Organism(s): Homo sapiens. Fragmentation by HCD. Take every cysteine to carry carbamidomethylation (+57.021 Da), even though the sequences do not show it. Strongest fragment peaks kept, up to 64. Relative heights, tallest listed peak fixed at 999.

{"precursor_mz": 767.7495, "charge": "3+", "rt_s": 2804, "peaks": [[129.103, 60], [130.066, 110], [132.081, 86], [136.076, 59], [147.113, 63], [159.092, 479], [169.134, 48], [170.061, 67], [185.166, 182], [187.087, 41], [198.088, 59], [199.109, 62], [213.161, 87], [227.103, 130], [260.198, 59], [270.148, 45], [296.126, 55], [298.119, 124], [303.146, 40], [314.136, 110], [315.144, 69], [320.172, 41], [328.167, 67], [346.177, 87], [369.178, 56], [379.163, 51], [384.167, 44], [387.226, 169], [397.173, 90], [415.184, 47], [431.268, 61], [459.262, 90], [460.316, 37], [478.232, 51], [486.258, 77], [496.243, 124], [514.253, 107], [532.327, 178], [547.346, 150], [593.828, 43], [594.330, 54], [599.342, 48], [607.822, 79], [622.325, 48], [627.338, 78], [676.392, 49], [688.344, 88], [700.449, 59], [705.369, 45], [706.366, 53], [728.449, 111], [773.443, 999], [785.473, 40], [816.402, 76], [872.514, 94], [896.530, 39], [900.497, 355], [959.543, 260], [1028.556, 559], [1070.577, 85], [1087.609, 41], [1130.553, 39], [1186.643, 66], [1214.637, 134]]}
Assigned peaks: y1 = 147.11, y2 = 260.20, y4 = 460.32, y5 = 547.35, y6 = 676.39, y7 = 773.44, y7²⁺ = 387.23, y8 = 872.51, y9 = 959.54, y10 = 1087.61, b2 = 213.16, b4 = 532.33, b6 = 728.45, b7 = 785.47, b8 = 900.50, b9 = 1028.56, b10 = 1214.64, b10²⁺ = 607.82, y1-H2O = 129.10, y10-NH3 = 1070.58, b12-H2O²⁺ = 706.37, a2 = 185.17, a6 = 700.45, a10 = 1186.64, int PE-CO = 199.11, int PE = 227.10, int PES-H2O = 296.13, int PES = 314.14, int YR = 320.17, int PVGD = 369.18, int PEST = 415.18, int PESTV = 514.25, int PESTVL = 627.34, imm(Y) = 136.08, imm(W) = 159.09
Rank 1: VLYRPVGDQWQSVPESTVLK
Estimated probability: 99%
Modified residues: none; Elemental formula: C105H165N27O31; Calculated monoisotopic mass: 2300.2165 Da; Error: +4.4 ppm; Intensity explained: 73%; Cleavages seen: 15 of 19; Order not fixed by the main ion series: V1-L2, Y3-R4, P5-V6, T17-V18